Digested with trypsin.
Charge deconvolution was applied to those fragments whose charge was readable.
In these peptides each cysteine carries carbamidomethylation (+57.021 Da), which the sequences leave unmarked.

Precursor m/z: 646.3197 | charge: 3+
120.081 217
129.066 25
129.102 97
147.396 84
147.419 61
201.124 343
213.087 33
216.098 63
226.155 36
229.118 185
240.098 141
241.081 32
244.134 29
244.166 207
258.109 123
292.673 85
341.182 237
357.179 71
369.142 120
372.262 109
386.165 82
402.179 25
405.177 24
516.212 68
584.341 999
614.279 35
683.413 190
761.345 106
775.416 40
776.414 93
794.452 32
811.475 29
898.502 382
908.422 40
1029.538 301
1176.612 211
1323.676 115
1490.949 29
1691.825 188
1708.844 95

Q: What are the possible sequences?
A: VEQEQFFMSQVPDKPK
Confidence: high, 99%

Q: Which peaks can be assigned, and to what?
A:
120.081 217 imm. F
129.066 25 none
129.102 97 y1-H2O
147.396 84 none
147.419 61 none
201.124 343 a2
213.087 33 PD internal
216.098 63 SQ internal
226.155 36 y2-H2O
229.118 185 b2
240.098 141 EQ-H2O internal
241.081 32 none
244.134 29 none
244.166 207 y2
258.109 123 EQ internal
292.673 85 y5 2+
341.182 237 PDK internal
357.179 71 b3
369.142 120 none
372.262 109 y3
386.165 82 QEQ internal
402.179 25 none
405.177 24 EQF internal
516.212 68 none
584.341 999 y5
614.279 35 b5
683.413 190 y6
761.345 106 b6
775.416 40 none
776.414 93 none
794.452 32 y7-NH3
811.475 29 y7
898.502 382 y8
908.422 40 b7
1029.538 301 y9
1176.612 211 y10
1323.676 115 y11
1490.949 29 none
1691.825 188 y14-NH3
1708.844 95 y14

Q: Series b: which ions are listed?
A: b2, b3, b5, b6 and b7.

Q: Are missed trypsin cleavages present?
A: No missed sites.